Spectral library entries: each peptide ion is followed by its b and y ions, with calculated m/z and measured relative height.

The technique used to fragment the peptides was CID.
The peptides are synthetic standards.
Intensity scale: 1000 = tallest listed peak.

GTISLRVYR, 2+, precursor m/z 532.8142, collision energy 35
[159.076] 38 [b2]
[175.119] 539 [y1]
[272.160] 38 [b3]
[297.180] 77 [y4(2+)]
[314.692] 38 [b6(2+)]
[338.182] 289 [y2]
[353.722] 135 [y5(2+)]
[359.193] 115 [b4]
[397.238] 173 [y6(2+)]
[437.251] 596 [y3]
[445.758] 404 [b8(2+)]
[453.780] 385 [y7(2+)]
[472.277] 38 [b5]
[504.303] 115 [y8(2+)]
[593.352] 77 [y4]
[628.378] 327 [b6]
[706.436] 58 [y5]
[727.446] 231 [b7]
[793.468] 115 [y6]
[890.509] 1000 [b8]

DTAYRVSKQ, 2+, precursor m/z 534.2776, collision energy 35
[217.082] 80 [b2]
[275.171] 70 [y2]
[288.119] 30 [b3]
[353.680] 30 [b6(2+)]
[362.203] 60 [y3]
[390.722] 70 [y6(2+)]
[397.196] 10 [b7(2+)]
[426.240] 210 [y7(2+)]
[451.182] 30 [b4]
[461.272] 130 [y4]
[476.764] 670 [y8(2+)]
[607.283] 100 [b5]
[617.373] 110 [y5]
[706.352] 260 [b6]
[780.436] 180 [y6]
[793.384] 250 [b7]
[851.473] 200 [y7]
[921.479] 1000 [b8]

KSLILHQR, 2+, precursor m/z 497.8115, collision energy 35
[175.119] 70 [y1]
[216.134] 60 [b2]
[277.164] 30 [y4(2+)]
[303.178] 180 [y2]
[329.218] 50 [b3]
[333.706] 90 [y5(2+)]
[390.248] 130 [y6(2+)]
[410.756] 20 [b7(2+)]
[433.764] 1000 [y7(2+)]
[440.236] 530 [y3]
[442.302] 160 [b4]
[553.320] 700 [y4]
[555.386] 150 [b5]
[666.405] 390 [y5]
[692.445] 130 [b6]
[779.489] 380 [y6]
[820.504] 80 [b7]
[866.521] 720 [y7]

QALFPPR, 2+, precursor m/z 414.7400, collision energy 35
[175.119] 10 [y1]
[200.103] 40 [b2]
[258.650] 20 [y4(2+)]
[272.172] 30 [y2]
[313.187] 70 [b3]
[315.192] 20 [y5(2+)]
[350.711] 20 [y6(2+)]
[369.224] 1000 [y3]
[460.255] 50 [b4]
[516.293] 110 [y4]
[629.377] 100 [y5]
[700.414] 50 [y6]

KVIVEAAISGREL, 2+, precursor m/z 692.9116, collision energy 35
[228.171] 30 [b2]
[261.145] 10 [y2]
[337.695] 10 [y6(2+)]
[341.255] 110 [b3]
[356.224] 20 [b7(2+)]
[373.214] 50 [y7(2+)]
[412.766] 60 [b8(2+)]
[417.246] 60 [y3]
[440.323] 190 [b4]
[456.282] 50 [b9(2+)]
[473.254] 60 [y9(2+)]
[474.267] 330 [y4]
[484.792] 70 [b10(2+)]
[522.788] 40 [y10(2+)]
[561.299] 1000 [y5]
[562.843] 470 [b11(2+)]
[569.366] 210 [b5]
[579.330] 150 [y11(2+)]
[627.364] 540 [b12(2+)]
[628.864] 70 [y12(2+)]
[640.403] 320 [b6]
[674.383] 910 [y6]
[711.440] 320 [b7]
[745.420] 570 [y7]
[816.457] 630 [y8]
[824.524] 460 [b8]
[911.556] 320 [b9]
[945.500] 710 [y9]
[968.578] 40 [b10]
[1044.568] 530 [y10]
[1124.679] 60 [b11]
[1157.652] 580 [y11]
[1256.721] 230 [y12]